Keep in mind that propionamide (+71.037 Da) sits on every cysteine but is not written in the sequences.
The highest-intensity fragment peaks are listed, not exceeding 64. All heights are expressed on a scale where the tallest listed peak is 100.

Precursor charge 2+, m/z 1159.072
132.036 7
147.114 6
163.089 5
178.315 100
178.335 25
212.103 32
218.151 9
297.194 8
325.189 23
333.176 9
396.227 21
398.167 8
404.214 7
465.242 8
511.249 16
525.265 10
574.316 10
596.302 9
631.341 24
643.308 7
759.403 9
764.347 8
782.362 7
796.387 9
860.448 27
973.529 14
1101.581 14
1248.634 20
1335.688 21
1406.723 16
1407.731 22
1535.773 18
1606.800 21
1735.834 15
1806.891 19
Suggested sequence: DAPNLAEAEASFQITQGGIADAK (0.99)
Modified residues: none; Formula: C99H157N27O37; Calculated mass: 2316.1234 Da; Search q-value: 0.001; Precursor neutral mass: 2316.129 Da; Termini: one end was not made by the enzyme; Stretches of unproven order: D1-N4, G18-I19
Labelled peaks:
132.036 7 ?
147.114 6 y1
163.089 5 ?
178.315 100 ?
178.335 25 ?
212.103 32 PN internal
218.151 9 y2
297.194 8 ?
325.189 23 PNL internal
333.176 9 y3
396.227 21 APNL internal
398.167 8 b4
404.214 7 y4
465.242 8 ?
511.249 16 b5
525.265 10 PNLAE internal
574.316 10 y6
596.302 9 PNLAEA internal
631.341 24 y7
643.308 7 ?
759.403 9 y8
764.347 8 b8-H2O
782.362 7 b8
796.387 9 ?
860.448 27 y9
973.529 14 y10
1101.581 14 y11
1248.634 20 y12
1335.688 21 y13
1406.723 16 y14
1407.731 22 y14 iso1
1535.773 18 y15
1606.800 21 y16
1735.834 15 y17
1806.891 19 y18

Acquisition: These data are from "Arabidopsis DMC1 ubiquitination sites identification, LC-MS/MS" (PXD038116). Sample conditions: organism: Arabidopsis thaliana; material: recombinant DMC1 protein purified from Escherichia coli; treatment: in vitro ubiquitination assay. Enzyme: trypsin. Spectra from Orbitrap Fusion Lumos.